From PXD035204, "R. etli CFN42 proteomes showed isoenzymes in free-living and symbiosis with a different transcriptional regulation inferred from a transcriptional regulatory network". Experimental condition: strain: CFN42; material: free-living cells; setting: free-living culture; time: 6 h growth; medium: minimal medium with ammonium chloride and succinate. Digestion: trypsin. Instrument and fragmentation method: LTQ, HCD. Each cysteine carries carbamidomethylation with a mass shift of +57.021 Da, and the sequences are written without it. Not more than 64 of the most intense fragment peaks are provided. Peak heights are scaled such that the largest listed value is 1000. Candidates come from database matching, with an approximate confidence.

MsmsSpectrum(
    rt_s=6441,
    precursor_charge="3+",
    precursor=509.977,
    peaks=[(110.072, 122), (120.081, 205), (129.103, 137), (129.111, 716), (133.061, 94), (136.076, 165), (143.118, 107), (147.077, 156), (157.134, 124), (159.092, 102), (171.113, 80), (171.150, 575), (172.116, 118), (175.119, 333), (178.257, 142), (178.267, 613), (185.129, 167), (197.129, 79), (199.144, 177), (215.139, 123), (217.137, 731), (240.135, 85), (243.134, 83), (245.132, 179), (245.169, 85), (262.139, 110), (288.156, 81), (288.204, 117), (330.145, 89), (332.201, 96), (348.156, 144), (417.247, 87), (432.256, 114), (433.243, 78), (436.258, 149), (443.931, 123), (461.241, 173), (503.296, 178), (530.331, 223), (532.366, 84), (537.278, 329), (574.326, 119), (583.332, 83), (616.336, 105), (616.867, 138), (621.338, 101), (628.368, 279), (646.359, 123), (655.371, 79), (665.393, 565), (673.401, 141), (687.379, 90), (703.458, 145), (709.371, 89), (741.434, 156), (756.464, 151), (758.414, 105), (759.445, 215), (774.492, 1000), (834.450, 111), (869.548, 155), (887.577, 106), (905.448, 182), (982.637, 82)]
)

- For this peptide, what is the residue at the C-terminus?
  Lysine (K).

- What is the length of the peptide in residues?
  14 residues long.

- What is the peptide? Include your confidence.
  VVPSYLLKPVAVDK
Confidence: 0.99
Close rivals: none

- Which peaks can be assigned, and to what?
  - 129.103: y1-H2O
- 136.076: immonium Y
- 171.150: a2
- 199.144: b2
- 262.139: y2
- 443.931: y12 3+
- 616.867: y11 2+
- 628.368: y6
- 665.393: y12 2+
- 756.464: y7
- 869.548: y8
- 982.637: y9